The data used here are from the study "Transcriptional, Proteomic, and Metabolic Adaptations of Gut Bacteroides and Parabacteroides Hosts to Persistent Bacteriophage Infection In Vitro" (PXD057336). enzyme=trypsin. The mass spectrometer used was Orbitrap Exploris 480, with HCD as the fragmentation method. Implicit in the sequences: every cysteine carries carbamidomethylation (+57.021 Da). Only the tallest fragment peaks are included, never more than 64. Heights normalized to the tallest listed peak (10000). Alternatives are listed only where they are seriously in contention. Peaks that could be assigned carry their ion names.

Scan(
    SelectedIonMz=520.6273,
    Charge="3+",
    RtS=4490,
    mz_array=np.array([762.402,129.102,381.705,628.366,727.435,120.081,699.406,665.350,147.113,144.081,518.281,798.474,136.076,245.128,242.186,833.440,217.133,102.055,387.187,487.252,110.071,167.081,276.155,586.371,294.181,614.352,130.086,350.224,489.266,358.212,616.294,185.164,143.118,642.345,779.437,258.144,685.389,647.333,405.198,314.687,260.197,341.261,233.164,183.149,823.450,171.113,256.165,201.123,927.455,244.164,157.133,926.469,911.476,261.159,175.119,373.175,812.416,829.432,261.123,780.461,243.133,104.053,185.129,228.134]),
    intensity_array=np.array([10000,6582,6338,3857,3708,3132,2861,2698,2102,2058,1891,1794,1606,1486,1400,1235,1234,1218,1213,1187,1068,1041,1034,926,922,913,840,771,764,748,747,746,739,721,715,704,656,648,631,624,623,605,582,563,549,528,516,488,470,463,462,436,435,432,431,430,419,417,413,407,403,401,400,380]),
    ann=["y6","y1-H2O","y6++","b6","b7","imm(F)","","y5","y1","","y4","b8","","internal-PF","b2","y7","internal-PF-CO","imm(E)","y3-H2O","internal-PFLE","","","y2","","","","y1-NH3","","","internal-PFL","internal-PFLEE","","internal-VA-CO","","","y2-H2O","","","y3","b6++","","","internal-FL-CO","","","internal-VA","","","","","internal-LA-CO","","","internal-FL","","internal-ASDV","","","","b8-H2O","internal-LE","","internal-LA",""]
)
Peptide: IKLASDVAPFLEEK [almost certain, 99%]
Modifications: none | Chemical formula: C72H118N16O22 | Calculated monoisotopic mass: 1558.8607 Da | Error: -0.4 ppm | Matched intensity: 72% | Cleavages seen: 9 of 13 | Observed mass: 1558.860 Da | Stretches of unproven order: I1-K2, L3-D6